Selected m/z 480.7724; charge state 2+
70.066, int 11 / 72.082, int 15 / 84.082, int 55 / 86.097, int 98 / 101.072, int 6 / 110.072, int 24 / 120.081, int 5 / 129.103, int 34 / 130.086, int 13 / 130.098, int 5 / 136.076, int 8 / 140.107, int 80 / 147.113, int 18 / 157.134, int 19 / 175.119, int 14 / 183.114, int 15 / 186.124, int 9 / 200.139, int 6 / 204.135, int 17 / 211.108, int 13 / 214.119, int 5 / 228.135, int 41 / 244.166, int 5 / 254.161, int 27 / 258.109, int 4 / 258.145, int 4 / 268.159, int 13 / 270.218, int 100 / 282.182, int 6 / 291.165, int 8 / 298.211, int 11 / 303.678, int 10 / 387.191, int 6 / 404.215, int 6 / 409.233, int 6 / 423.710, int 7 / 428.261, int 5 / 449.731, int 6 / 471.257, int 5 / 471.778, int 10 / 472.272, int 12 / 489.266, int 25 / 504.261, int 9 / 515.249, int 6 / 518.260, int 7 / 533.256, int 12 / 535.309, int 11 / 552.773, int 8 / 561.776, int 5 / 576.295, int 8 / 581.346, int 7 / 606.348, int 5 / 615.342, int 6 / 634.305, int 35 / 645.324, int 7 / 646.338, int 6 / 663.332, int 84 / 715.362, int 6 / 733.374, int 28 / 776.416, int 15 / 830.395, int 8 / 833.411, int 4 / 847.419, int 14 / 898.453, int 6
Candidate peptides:
1. K[Propionyl]ISSPTGSK	0.90
Mods: propionylation on K1; Formula: C41H73N11O15; Theoretical neutral mass: 959.5288 Da; Error: +1.5 ppm; Share of listed intensity explained: 48%; Backbone bonds with an ion: 6 of 8; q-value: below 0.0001; Protein: Prohibitin-2 (PHB2, Q99623); Location: 89-97; Protein's organism: Homo sapiens; Precursor neutral mass: 959.530 Da
Matched peaks: 70.066 -> immonium P; 84.082 -> immonium K-NH3; 86.097 -> immonium L/I; 129.103 -> y1-H2O; 130.086 -> y1-NH3; 147.113 -> y1; 157.134 -> a1; 270.218 -> a2; 291.165 -> y3; 298.211 -> b2; 471.257 -> y5-H2O; 472.272 -> b4; 489.266 -> y5; 576.295 -> y6; 645.324 -> y7-H2O; 663.332 -> y7; 776.416 -> y8

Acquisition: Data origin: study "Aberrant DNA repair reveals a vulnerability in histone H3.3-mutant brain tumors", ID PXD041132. This sample is of Homo sapiens origin. Sample details: strain: U2OS; material: cells (histone gel bands from total extract). Peptides were produced with trypsin as the protease. Spectra from Q Exactive HF, fragmentation method HCD.